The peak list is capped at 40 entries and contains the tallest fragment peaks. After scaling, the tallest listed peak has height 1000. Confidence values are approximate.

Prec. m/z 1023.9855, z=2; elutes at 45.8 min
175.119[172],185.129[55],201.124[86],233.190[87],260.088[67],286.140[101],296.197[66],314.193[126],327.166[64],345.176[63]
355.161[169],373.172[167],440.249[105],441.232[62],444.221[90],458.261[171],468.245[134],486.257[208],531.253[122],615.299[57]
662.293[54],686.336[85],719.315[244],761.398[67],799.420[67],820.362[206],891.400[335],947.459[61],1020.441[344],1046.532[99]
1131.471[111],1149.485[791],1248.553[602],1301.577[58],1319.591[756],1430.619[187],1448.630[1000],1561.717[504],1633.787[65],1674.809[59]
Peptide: LGDSLIEAVEEATGMSGPDR
Assignment confidence: 99%
Modifications: none
Formula: C84H139N23O34S
Calculated mass: 2045.9575 Da
Precursor mass error: -0.5 ppm
Intensity explained: 87%
Bond coverage: 15 of 19
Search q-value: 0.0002
From protein: NAD(P)-binding domain-containing protein (LOC112292593, A0A7I4F661)
Residues the ladder does not order: L1-D3, G17-D19
Peak annotations:
mz,ion
175.119,y1
444.221,y4
531.253,y5
662.293,y6
719.315,y7
820.362,y8
891.400,y9
1020.441,y10
1149.485,y11
1248.553,y12
1319.591,y13
1448.630,y14
1561.717,y15
1674.809,y16
286.140,b3
373.172,b4
486.257,b5
799.420,b8
1131.471,y11-18
1301.577,y13-18
1430.619,y14-18
355.161,b4-18
468.245,b5-18
345.176,a4
458.261,a5
201.124,internal-SL
260.088,internal-GDS
Probable second peptide in the scan: IAVEGQSDSIVADIENMVR (2+, m/z 1023.51): b2 185.129, y6 761.398, y8 947.459, y9 1046.532, y15 1633.787

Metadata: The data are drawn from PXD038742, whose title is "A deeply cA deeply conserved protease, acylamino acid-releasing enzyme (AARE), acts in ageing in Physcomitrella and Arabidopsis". The sample: organism: Physcomitrella patens. The peptides come from proteins digested with trypsin. Source instrument: Q Exactive.